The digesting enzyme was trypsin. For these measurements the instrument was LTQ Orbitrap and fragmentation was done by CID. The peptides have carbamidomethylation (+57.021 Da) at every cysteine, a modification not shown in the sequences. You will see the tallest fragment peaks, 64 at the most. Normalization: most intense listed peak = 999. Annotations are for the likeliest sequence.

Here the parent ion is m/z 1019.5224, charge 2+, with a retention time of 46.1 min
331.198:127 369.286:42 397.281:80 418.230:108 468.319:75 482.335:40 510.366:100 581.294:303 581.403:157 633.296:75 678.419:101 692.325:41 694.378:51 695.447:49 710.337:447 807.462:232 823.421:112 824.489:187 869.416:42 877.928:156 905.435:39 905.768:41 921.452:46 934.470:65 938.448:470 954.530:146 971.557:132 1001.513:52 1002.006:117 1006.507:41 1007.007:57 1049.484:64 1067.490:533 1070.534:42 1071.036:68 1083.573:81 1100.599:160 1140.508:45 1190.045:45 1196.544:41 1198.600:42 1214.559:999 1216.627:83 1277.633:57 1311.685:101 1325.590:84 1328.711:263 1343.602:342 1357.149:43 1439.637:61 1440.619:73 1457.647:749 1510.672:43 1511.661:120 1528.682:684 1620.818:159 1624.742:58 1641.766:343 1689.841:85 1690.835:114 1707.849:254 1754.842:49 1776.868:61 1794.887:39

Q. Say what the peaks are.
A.
- y3, 331.20
- a4, 369.29
- b4, 397.28
- y4, 418.23
- b5, 510.37
- y5, 581.29
- b6, 581.40
- b7-NH3, 678.42
- y6-H2O, 692.33
- b7, 695.45
- y6, 710.34
- b8-NH3, 807.46
- y7, 823.42
- b8, 824.49
- y15-NH3(2+), 869.42
- y15(2+), 877.93
- y16(2+), 934.47
- y8, 938.45
- b9-NH3, 954.53
- b9, 971.56
- y9-H2O, 1049.48
- y9, 1067.49
- b10-NH3, 1083.57
- b10, 1100.60
- y10-H2O, 1196.54
- b11-NH3, 1198.60
- y10, 1214.56
- b12-NH3, 1311.69
- y11-H2O, 1325.59
- b12, 1328.71
- y11, 1343.60
- y12-H2O, 1439.64
- y12-NH3, 1440.62
- y12, 1457.65
- y13-H2O, 1510.67
- y13-NH3, 1511.66
- y13, 1528.68
- b14, 1620.82
- y14-NH3, 1624.74
- y14, 1641.77
- b15-H2O, 1689.84
- b15-NH3, 1690.84
- b15, 1707.85
- y15, 1754.84
- b16-H2O, 1776.87
- b16, 1794.89

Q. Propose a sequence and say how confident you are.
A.
1. VAIILANEFEDIEYSSPK, probability 0.99

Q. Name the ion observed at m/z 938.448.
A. m/z 938.448 corresponds to y8, i.e. the last 8 residues (DIEYSSPK), charge 1+.

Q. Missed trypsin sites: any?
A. Zero.

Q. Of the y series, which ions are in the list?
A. y3, y4, y5, y6, y7, y8, y9, y10, y11, y12, y13, y14, y15 and y16.